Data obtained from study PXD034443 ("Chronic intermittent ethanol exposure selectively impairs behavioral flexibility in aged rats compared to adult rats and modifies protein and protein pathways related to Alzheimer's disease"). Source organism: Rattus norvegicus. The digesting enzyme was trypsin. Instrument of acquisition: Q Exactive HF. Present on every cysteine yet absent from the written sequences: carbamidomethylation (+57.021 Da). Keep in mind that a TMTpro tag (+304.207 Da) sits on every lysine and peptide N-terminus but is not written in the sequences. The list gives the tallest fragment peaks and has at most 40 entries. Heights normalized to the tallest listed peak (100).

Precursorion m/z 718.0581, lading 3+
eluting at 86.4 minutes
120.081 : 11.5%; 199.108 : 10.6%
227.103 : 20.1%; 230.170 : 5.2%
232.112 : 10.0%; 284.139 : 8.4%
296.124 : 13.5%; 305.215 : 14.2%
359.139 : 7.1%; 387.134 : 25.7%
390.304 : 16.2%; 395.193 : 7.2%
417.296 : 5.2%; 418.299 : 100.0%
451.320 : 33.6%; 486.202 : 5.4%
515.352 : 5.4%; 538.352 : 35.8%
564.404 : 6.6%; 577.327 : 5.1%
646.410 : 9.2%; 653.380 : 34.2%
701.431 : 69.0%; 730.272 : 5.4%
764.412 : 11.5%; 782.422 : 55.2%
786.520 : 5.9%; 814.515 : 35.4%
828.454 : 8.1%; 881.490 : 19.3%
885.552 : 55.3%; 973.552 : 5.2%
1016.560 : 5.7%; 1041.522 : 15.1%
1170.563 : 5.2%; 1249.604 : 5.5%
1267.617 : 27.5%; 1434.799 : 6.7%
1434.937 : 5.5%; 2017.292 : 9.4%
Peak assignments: [(451.32, "y1 +K"), (538.35, "y2 +S"), (653.38, "y3 +D"), (782.42, "y4 +E"), (881.49, "y5 +V"), (1041.52, "y6 +C"), (1170.56, "y7 +E"), (1267.62, "y8 +P"), (418.30, "b1 +I"), (515.35, "b2 +P"), (701.43, "b3 +W"), (814.52, "b4 +I"), (885.55, "b5 +A"), (764.41, "y4-H2O"), (1249.60, "y8-H2O"), (390.30, "a1"), (786.52, "a4"), (199.11, "PE-CO internal"), (227.10, "PE internal"), (284.14, "PW internal"), (387.13, "PEC internal"), (486.20, "PECV internal"), (730.27, "PECVED internal"), (305.22, "intact tag")]
Likeliest peptide: IPWIAPECVEDSK 99%
Modified residues: only the fixed ones; Formula: C85[13C]14H156N18[15N]4O28S; Theoretical neutral mass: 2151.1531 Da; Precursor mass error: -0.3 ppm; Bonds covered: 12 of 12; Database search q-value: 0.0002; Source protein: Tyrosine-protein kinase (Jak1, A6JRN2); Location: 755-767